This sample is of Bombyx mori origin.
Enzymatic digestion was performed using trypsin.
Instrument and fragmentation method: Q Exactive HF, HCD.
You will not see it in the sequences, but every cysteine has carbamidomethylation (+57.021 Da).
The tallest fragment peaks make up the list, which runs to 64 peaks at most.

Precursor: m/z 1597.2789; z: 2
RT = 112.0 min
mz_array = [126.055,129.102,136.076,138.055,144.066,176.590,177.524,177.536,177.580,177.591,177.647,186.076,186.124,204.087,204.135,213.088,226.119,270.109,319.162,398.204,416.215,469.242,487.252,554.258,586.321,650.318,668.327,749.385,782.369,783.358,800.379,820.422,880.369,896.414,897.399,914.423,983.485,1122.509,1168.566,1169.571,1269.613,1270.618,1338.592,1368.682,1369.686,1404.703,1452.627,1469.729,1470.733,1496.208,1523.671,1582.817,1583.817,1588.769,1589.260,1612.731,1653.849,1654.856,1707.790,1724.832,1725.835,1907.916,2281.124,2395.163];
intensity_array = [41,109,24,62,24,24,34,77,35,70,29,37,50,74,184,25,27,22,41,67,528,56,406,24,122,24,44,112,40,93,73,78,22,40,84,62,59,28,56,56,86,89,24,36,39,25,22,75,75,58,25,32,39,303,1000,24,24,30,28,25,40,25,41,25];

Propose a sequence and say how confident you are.
QEEGKLDNPQSENAALTVTGQYAYVAPDGK
Est. probability: 99%
Competing matches: none

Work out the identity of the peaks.
129.102 = y1-H2O; 136.076 = immonium Y; 186.124 = y2-H2O; 204.135 = y2; 213.088 = internal PD; 226.119 = internal PQ; 270.109 = internal PDG; 319.162 = y3; 398.204 = y4-H2O; 416.215 = y4; 469.242 = y5-H2O; 487.252 = y5; 554.258 = b5-H2O; 586.321 = y6; 668.327 = b6-NH3; 749.385 = y7; 782.369 = b7-H2O; 783.358 = b7-NH3; 800.379 = b7; 820.422 = y8; 896.414 = b8-H2O; 897.399 = b8-NH3; 914.423 = b8; 983.485 = y9; 1122.509 = b10-NH3; 1168.566 = y11; 1169.571 = y11 13C; 1269.613 = y12; 1270.618 = y12 13C; 1338.592 = b12-NH3; 1368.682 = y13; 1369.686 = y13 13C; 1452.627 = b13-NH3; 1469.729 = y14; 1470.733 = y14 13C; 1523.671 = b14-NH3; 1582.817 = y15; 1583.817 = y15 13C; 1588.769 = p-NH3²⁺; 1589.260 = p-NH3²⁺ 13C; 1653.849 = y16; 1654.856 = y16 13C; 1707.790 = b16-NH3; 1907.916 = b18-NH3

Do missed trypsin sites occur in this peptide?
The sequence shows 1: after K5.

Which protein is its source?
Putative cuticle protein (BmorCPR23, C0H6L4), residues 53 to 82.

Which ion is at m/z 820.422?
The signal at m/z 820.422 is annotated y8: the last 8 residues (AYVAPDGK), charge 1+.